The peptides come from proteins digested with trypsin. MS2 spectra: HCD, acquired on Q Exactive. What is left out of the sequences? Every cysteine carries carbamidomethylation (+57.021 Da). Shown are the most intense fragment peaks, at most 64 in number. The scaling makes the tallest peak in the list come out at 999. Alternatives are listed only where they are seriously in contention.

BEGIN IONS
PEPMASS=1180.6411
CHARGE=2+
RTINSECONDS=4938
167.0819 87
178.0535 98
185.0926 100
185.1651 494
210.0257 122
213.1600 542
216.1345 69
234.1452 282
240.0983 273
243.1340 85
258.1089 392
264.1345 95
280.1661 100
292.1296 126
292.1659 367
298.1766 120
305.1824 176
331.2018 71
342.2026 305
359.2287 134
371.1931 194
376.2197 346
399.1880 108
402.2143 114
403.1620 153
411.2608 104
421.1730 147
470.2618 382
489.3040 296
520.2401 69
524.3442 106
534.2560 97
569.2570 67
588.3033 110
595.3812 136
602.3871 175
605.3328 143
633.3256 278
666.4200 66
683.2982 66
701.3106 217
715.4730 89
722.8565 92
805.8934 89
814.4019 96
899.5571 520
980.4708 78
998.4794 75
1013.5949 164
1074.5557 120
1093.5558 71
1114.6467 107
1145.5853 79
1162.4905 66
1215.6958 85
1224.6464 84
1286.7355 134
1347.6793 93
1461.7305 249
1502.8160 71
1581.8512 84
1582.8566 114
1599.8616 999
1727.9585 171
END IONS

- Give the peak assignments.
  234.1452 y2 +SK, 305.1824 y3 +A, 376.2197 y4 +A, 489.3040 y5 +L, 602.3871 y6 +L, 715.4730 y7 +L, 899.5571 y9 +PS, 1013.5949 y10 +N, 1114.6467 y11 +T, 1215.6958 y12 +T, 1286.7355 y13 +A, 1502.8160 y15 +TD, 1599.8616 y16 +P, 1727.9585 y17 +K, 213.1600 b2 +VI, 342.2026 b3 +E, 470.2618 b4 +Q, 633.3256 b5 +Y, 1074.5557 b9, 1145.5853 b10 +A, 1347.6793 b12 +TT, 1461.7305 b13 +N, 216.1345 y2-H2O, 1581.8512 y16-H2O, 722.8565 b13-NH3++, 814.4019 b15-H2O++, 185.1651 a2, 605.3328 a5, 167.0819 PS-H2O internal, 185.0926 PS internal, 240.0983 EQ-H2O internal, 243.1340 IE internal, 258.1089 EQ internal, 264.1345 QY-CO internal, 280.1661 PSL-H2O internal, 292.1296 QY internal, 292.1659 YK internal, 298.1766 PSL internal, 371.1931 IEQ internal, 403.1620 EQY-H2O internal, 411.2608 PSLL internal, 421.1730 EQY internal, 524.3442 PSLLL internal, 534.2560 IEQY internal, 595.3812 PSLLLA internal, 1582.8566 y16-H2O isotope

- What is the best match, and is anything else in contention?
  VIEQYKPTDATTNPSLLLAASK (0.99)